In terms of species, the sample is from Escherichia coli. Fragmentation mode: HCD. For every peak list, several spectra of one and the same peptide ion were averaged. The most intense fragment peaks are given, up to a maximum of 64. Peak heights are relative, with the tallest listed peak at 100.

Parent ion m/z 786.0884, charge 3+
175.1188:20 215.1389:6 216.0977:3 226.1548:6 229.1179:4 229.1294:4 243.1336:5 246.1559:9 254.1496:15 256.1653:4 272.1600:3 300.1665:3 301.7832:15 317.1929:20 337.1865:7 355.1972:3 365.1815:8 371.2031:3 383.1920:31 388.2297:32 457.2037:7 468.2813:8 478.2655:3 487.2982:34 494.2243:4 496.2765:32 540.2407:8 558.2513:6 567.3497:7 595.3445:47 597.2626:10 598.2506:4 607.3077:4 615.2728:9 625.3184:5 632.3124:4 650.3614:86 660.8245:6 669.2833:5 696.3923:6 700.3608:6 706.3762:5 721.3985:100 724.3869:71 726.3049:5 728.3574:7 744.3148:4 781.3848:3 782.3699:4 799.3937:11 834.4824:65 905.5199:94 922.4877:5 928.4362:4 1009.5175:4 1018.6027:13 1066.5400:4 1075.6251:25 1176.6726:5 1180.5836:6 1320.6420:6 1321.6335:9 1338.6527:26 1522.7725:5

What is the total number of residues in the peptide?
It contains 24 residues.

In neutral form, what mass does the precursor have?
Evaluating 3 × (m/z − 1.00728) gives 2355.243 Da.

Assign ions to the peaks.
175.12: y1+ +R, 246.16: y2+ +A, 317.19: y3+ +A, 388.23: y4+ +A, 487.30: y5+ +V, 650.36: y6+ +Y, 721.40: y7+ +A, 834.48: y8+ +L, 905.52: y9+ +A, 1018.60: y10+ +I, 1075.63: y11+ +G, 1176.67: y12+ +T, 254.15: b3+ +PGV, 383.19: b4+ +E, 496.28: b5+ +L, 595.34: b6+ +V, 724.39: b7+ +E, 922.49: b9+ +PT, 1009.52: b10+ +S, 1066.54: b11+ +G, 1180.58: b12+ +N, 1338.65: b14+ +TG, 1522.77: b16+ +IA, 229.13: y2-NH3+, 300.17: y3-NH3+, 371.20: y4-NH3+, 365.18: b4-H2O+, 478.27: b5-H2O+, 706.38: b7-H2O+, 1320.64: b14-H2O+, 1321.63: b14-NH3+, 226.15: a3+, 355.20: a4+, 468.28: a5+, 567.35: a6+, 696.39: a7+, 215.14: int. EL-CO, 216.10: int. NT, 229.12: int. VE, 243.13: int. EL, 256.17: int. ALA, 272.16: int. TGI, 457.20: int. PTSGN, 558.25: int. PTSGNT

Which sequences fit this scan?
PGVELVEPTSGNTGIALAYVAAAR - very strong